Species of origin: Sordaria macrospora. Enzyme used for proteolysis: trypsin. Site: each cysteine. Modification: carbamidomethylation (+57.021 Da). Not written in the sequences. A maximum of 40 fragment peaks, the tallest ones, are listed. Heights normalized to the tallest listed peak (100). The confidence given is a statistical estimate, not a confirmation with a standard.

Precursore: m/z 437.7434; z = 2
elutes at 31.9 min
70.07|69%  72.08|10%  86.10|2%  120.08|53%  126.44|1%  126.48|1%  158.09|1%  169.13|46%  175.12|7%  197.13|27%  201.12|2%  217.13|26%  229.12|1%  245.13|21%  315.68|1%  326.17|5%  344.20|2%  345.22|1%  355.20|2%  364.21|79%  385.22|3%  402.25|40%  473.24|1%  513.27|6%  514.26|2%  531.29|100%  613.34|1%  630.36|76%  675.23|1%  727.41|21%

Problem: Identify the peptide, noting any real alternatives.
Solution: FPVEGGLR, 0.99

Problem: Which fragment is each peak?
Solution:
* 175.12 = y1
* 345.22 = y3
* 402.25 = y4
* 531.29 = y5
* 630.36 = y6
* 315.68 = y6++
* 727.41 = y7
* 364.21 = y7++
* 245.13 = b2
* 344.20 = b3
* 473.24 = b4
* 158.09 = y1-NH3
* 385.22 = y4-NH3
* 513.27 = y5-H2O
* 514.26 = y5-NH3
* 613.34 = y6-NH3
* 355.20 = y7-H2O++
* 217.13 = a2
* 169.13 = internal-PV-CO
* 197.13 = internal-PV
* 201.12 = internal-VE-CO
* 229.12 = internal-VE
* 326.17 = internal-PVE
* 70.07 = immonium P
* 72.08 = immonium V
* 86.10 = immonium L/I
* 120.08 = immonium F

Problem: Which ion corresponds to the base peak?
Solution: The ion y5 gives the peak at m/z 531.29; it corresponds to the last 5 residues (EGGLR), charge 1+.

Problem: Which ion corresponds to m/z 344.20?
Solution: The peak at m/z 344.20 is b3: the first 3 residues (FPV), charge 1+.